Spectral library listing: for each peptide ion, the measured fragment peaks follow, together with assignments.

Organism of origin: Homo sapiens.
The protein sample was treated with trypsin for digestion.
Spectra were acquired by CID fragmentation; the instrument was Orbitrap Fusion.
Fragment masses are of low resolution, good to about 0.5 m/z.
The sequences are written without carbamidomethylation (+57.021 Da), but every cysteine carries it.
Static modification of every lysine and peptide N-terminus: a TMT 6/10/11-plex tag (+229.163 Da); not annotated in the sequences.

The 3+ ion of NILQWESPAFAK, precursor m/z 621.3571
-----
m=316.09 h=8
m=375.16 h=5
m=376.30 h=60 "y1"
m=377.30 h=11 "y1 13C"
m=381.87 h=97 "y5^2+"
m=382.87 h=5
m=385.27 h=4
m=403.15 h=10
m=425.41 h=48 "y6^2+"
m=442.91 h=9 "b5^2+"
m=447.27 h=63 "y2"
m=448.43 h=16 "y2 13C"
m=474.23 h=5
m=507.38 h=31 "b6^2+"
m=541.83 h=11 "b7-H2O^2+"
m=542.83 h=4
m=550.75 h=26 "b7^2+"
m=551.38 h=21
m=570.48 h=7 "b3"
m=571.47 h=5
m=582.99 h=10 "y8^2+"
m=590.56 h=24 "b8-H2O^2+"
m=594.31 h=42 "y3"
m=595.34 h=13 "y3 13C"
m=599.31 h=6 "b8^2+"
m=609.38 h=8
m=610.17 h=6
m=615.62 h=64 "p-H2O^3+"
m=626.23 h=5
m=635.14 h=66 "b9^2+"
m=636.37 h=3
m=643.46 h=3
m=665.42 h=11 "y4"
m=666.27 h=6 "y4 13C"
m=668.35 h=4
m=686.69 h=3
m=694.27 h=4
m=695.17 h=4
m=698.48 h=27 "b4"
m=699.53 h=15 "b4 13C"
m=700.25 h=5
m=708.74 h=100 "b10^2+"
m=736.10 h=5
m=742.44 h=3
m=744.09 h=96 "b11^2+"
m=744.94 h=29
m=750.37 h=17
m=759.05 h=3
m=762.44 h=43 "y5"
m=763.33 h=11 "y5 13C"
m=764.42 h=4
m=789.23 h=4
m=796.53 h=4
m=849.58 h=21 "y6"
m=850.63 h=7 "y6 13C"
m=884.40 h=4 "b5"
m=885.09 h=4
m=1013.55 h=28 "b6"
m=1014.65 h=14 "b6 13C"
m=1015.60 h=5
m=1100.54 h=36 "b7"
m=1101.56 h=32
m=1102.54 h=8
m=1268.85 h=5
-----
Probability correct: 99%

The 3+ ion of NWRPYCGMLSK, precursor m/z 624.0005
-----
m=230.08 h=4
m=233.12 h=1
m=288.10 h=1
m=343.91 h=7 "b3^2+"
m=349.29 h=1
m=376.23 h=3 "y1"
m=383.87 h=3
m=463.25 h=13 "y2"
m=464.25 h=2 "y2 13C"
m=508.18 h=1
m=528.28 h=4
m=530.28 h=2 "b2"
m=539.74 h=1
m=547.38 h=1
m=553.85 h=2
m=568.19 h=1
m=573.94 h=2
m=576.36 h=8 "y3"
m=577.30 h=2 "y3 13C"
m=582.70 h=1
m=593.69 h=8
m=605.21 h=1
m=609.96 h=1
m=614.08 h=1
m=618.12 h=4 "p-H2O^3+"
m=633.84 h=2
m=644.36 h=2
m=647.87 h=5 "b8^2+"
m=669.33 h=5 "b3-NH3"
m=670.48 h=3 "b3-NH3 13C"
m=690.49 h=1
m=704.43 h=6 "b9^2+"
m=707.67 h=7
m=711.09 h=1
m=747.64 h=2
m=748.46 h=2
m=756.58 h=3
m=757.28 h=3
m=764.22 h=12 "y10^2+ or y5"
m=806.71 h=4
m=821.22 h=10
m=847.86 h=4
m=848.47 h=3
m=849.33 h=2
m=857.13 h=100
m=924.53 h=2 "y6"
m=929.46 h=2
m=1146.63 h=2
m=1184.61 h=3 "y8"
m=1185.67 h=2 "y8 13C"
m=1277.51 h=1
-----
Probability correct: 99%

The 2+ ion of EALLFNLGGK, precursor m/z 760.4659
-----
m=230.16 h=10
m=331.18 h=10 "a1"
m=359.22 h=27 "b1"
m=376.22 h=9 "y1"
m=402.22 h=7 "a2"
m=430.21 h=37 "b2"
m=430.98 h=3
m=432.28 h=2
m=433.28 h=15 "y2"
m=489.23 h=2
m=490.35 h=59 "y3"
m=515.30 h=11 "a3"
m=542.25 h=3
m=543.37 h=71 "b3"
m=544.34 h=5 "b3 13C"
m=603.41 h=29 "y4"
m=628.46 h=5 "a4"
m=655.37 h=2
m=656.49 h=78 "b4"
m=680.44 h=2
m=681.62 h=7
m=682.51 h=3
m=683.34 h=2
m=700.42 h=7 "y5-NH3"
m=716.83 h=4
m=717.53 h=52 "y5"
m=718.79 h=4
m=737.26 h=2
m=738.05 h=6
m=741.56 h=3
m=742.78 h=2
m=751.88 h=45 "p-H2O^2+"
m=775.46 h=5 "a5"
m=785.88 h=2
m=803.54 h=39 "b5"
m=820.47 h=2
m=840.74 h=2
m=847.59 h=3 "y6-NH3"
m=853.08 h=3
m=863.53 h=2
m=864.60 h=100 "y6"
m=881.22 h=3
m=889.44 h=3
m=917.71 h=44 "b6"
m=960.62 h=3 "y7-NH3"
m=977.75 h=70 "y7"
m=986.67 h=2
m=988.39 h=9
m=1002.59 h=5 "a7"
m=1030.77 h=39 "b7"
m=1087.66 h=11 "b8"
m=1088.91 h=2
m=1090.81 h=30 "y8"
m=1144.65 h=9 "b9"
m=1145.58 h=2 "b9 13C"
m=1161.69 h=34 "y9"
m=1162.88 h=14 "y9 13C"
m=1290.80 h=12
m=1344.83 h=4
m=1345.87 h=3
m=1361.88 h=35
m=1362.90 h=35
m=1363.94 h=14
m=1365.00 h=15
-----
Probability correct: 99%